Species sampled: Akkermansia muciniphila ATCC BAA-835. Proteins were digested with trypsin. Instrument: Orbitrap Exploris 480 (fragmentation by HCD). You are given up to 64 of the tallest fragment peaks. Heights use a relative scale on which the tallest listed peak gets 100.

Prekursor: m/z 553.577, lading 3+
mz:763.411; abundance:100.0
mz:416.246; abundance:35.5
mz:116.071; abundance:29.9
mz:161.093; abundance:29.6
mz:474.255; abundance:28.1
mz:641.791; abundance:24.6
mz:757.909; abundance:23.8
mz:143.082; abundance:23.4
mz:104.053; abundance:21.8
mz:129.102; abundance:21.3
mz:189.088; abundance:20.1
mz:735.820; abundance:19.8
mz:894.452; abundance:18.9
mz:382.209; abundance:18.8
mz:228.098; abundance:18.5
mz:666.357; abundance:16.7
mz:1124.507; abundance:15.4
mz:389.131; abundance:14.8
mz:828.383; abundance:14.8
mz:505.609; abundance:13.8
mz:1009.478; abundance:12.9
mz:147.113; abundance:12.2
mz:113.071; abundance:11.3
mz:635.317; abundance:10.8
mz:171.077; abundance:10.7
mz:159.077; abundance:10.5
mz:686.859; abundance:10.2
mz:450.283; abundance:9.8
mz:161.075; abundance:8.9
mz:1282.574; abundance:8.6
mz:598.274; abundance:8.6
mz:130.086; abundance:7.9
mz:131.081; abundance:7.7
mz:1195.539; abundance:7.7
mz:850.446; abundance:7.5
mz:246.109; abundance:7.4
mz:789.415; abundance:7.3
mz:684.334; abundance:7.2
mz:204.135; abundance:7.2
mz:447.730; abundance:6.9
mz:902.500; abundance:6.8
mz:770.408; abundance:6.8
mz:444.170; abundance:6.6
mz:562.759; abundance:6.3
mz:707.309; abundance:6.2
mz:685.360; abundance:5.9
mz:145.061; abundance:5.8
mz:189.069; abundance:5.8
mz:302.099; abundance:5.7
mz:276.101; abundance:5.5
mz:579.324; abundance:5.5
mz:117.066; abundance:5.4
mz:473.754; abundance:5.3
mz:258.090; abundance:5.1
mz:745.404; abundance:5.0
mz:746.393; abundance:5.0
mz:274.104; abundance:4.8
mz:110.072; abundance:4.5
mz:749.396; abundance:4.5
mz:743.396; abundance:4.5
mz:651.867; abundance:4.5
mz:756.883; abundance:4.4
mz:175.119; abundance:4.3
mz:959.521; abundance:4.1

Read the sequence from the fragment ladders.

The precursor has m/z 553.577 and charge 3+, which gives a neutral mass of 1657.709 Da.

From the C-terminus, the y series, with water plus one proton (19.018) as its origin:
y1 147.113: +128.095 = K
y3 450.283: +303.170 = a gap that may be F + R (this step gives no order)
y4 579.324: +129.041 = E
y5 666.357: +87.033 = S
y6 763.411: +97.054 = P
y7 894.452: +131.041 = M
y8 1009.478: +115.026 = D
y9 1124.507: +115.029 = D
y10 1195.539: +71.032 = A
y11 1282.574: +87.035 = S
Gap from the last y ion to MH+: 376.14 = a gap of unknown composition

In the b series, reading runs from the N-terminus and begins at a proton (1.007):
b2 189.088: +188.081 = a gap that may be G + M, or S + T (this step gives no order)
b3 246.109: +57.021 = G

Given the precursor mass, the b ion at 246.109 and the y ion at 1282.574 break bonds that are 131.04 apart: M

From these steps alone: [gap 188.081]GMSADDMPSE[gap 303.170]K.

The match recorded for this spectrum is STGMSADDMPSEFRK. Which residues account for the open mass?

- ST: calculated 188.080, observed 188.081
- FR: calculated 303.170, observed 303.170
The whole peptide comes to 1657.708 Da, against 1657.709 measured.

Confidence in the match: confident
Peak labels:
104.053  Imm-M
129.102  y1-H2O+
130.086  y1-NH3+
131.081  internal TG-CO
147.113  y1+
159.077  internal TG
161.075  internal GM-CO
161.093  a2+
171.077  b2-H2O+
189.069  internal GM
189.088  b2+
228.098  b3-H2O+
246.109  b3+
258.090  internal GMS-H2O
274.104  internal SAD
276.101  internal GMS
302.099  internal ADD
382.209  y6++
389.131  internal SADD
447.730  y7++
450.283  y3+
562.759  y9++
579.324  y4+
598.274  y10++
641.791  y11++
666.357  y5+
707.309  y12++
735.820  y13++
745.404  y6-H2O+
763.411  y6+
894.452  y7+
1009.478  y8+
1124.507  y9+
1195.539  y10+
1282.574  y11+